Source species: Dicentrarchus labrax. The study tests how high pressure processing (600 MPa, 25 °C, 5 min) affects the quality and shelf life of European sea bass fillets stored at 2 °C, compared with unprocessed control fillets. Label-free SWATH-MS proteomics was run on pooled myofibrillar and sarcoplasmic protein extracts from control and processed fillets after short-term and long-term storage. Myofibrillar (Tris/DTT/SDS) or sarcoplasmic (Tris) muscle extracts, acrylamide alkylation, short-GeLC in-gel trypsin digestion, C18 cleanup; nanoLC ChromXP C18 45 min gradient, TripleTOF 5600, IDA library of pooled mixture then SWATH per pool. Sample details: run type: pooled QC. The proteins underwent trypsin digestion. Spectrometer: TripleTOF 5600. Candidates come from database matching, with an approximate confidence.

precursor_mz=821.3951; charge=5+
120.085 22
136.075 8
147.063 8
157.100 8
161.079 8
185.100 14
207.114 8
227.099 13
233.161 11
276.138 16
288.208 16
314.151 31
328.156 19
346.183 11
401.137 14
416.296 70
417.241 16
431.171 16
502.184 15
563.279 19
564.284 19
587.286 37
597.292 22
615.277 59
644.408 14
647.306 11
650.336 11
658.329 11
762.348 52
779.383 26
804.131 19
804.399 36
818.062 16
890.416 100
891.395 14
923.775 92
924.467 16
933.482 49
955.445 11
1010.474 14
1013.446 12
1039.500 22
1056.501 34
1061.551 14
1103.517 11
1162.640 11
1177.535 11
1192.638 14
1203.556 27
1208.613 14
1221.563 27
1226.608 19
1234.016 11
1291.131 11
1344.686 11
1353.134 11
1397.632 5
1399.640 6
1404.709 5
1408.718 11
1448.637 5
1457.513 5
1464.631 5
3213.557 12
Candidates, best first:
1) C[Propionamide]PETLFQPSFIGMESAGIHETAYNSIM[Oxidation]KC[Propionamide]DIDIRK (strong)
PTMs: propionamide on C1, oxidation on M27 and propionamide on C29; Elemental formula: C178H280N46O57S4; Monoisotopic mass: 4101.9308 Da; Precursor mass error: +2.0 ppm; Share of listed intensity explained: 55%; Bonds covered: 14 of 34; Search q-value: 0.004; Observed mass: 4101.939 Da; Stretches of unproven order: C1-L5, G12-M13, S15-N24, S25-I26, M27-K28, C29-D30, I31-D32, I33-K35
Interpreted peaks:
* 890.42 = b7+
* 923.78 = y24+++
* 416.30 = y3+
* 615.28 = b5+
* 762.35 = b6+
* 933.48 = y7+
* 587.29 = a5+
* 1056.50 = b9-H2O+
* 1221.56 = b10+
* 1203.56 = b10-H2O+
* 1039.50 = y27+++
* 1226.61 = y21++
* 276.14 = internal M[Oxidation]K
* 818.06 = y21+++
* 644.41 = y5+
* 1010.47 = y26+++
* 1208.61 = y9+
* 3213.56 = y28+
* 1291.13 = y22++
* 1408.72 = y11+
* 136.08 = imm Y